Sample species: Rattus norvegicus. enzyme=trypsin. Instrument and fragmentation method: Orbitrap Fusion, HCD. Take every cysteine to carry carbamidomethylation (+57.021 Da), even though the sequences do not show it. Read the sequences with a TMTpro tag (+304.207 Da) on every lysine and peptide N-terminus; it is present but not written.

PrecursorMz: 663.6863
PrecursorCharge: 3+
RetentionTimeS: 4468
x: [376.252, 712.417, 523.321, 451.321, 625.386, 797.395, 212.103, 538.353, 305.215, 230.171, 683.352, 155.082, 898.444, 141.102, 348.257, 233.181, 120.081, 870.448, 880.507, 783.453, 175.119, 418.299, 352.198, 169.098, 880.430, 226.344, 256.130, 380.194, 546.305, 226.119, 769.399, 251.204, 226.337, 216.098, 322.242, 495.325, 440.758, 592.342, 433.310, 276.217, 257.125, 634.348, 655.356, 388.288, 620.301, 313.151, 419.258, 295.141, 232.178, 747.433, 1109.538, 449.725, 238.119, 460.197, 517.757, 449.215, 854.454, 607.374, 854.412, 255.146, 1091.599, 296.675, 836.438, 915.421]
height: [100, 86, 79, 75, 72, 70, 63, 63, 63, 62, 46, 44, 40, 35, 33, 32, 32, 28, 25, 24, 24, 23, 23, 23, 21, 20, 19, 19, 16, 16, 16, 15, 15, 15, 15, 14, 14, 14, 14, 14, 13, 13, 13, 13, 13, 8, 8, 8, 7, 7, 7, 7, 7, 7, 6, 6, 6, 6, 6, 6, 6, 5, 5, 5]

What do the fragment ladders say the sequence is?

Precursor m/z = 663.6863, charge = 3+, neutral mass = 1988.037 Da.

Here is the y series, read from the C-terminus and starting from water plus a proton (19.018):
y1 451.321: +432.303 = K(+304.21)
y2 538.353: +87.032 = S
y3 625.386: +87.033 = S
y4 712.417: +87.031 = S
y5 783.453: +71.036 = A
y6 880.507: +97.054 = P
y 1091.599: +211.092 = a gap consistent with N + P
The whole peptide (MH+) lies 897.45 above the last y ion, matching residues not identified by this step

b-ion ladder, read starting at the N-terminus, from a single proton (1.007):
b1 376.252: +375.245 = A with the terminal +304.21
b2 523.321: +147.069 = F
b3 683.352: +160.031 = C(+57.02)
b4 797.395: +114.043 = N
b5 898.444: +101.049 = T
b 1109.538: +211.094 = a gap consistent with N + P

Partial sequence: AFCNT<211.094>PASSSK.

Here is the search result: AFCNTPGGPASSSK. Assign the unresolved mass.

The gap of 211.094 is PGG, calculated 211.096.
The whole peptide comes to 1988.028 Da, against 1988.037 measured.

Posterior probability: 99%
Explained peaks:
376.252  b1
712.417  y4
523.321  b2
451.321  y1
625.386  y3
797.395  b4
212.103  int. PGG
538.353  y2
305.215  tag ion
683.352  b3
155.082  int. PG
898.444  b5
141.102  int. PA-CO
348.257  a1
120.081  imm. F
870.448  a5
880.507  y6
783.453  y5
169.098  int. PA
880.430  b5-H2O
256.130  int. TPG
380.194  int. PGGPA
546.305  y9^2
226.119  int. GPA
769.399  a4
216.098  int. NT
495.325  a2
440.758  y6^2
433.310  y1-H2O
655.356  a3
313.151  int. NTP
295.141  int. NTP-H2O
1109.538  b8
238.119  int. TPG-H2O
607.374  y3-H2O
1091.599  y9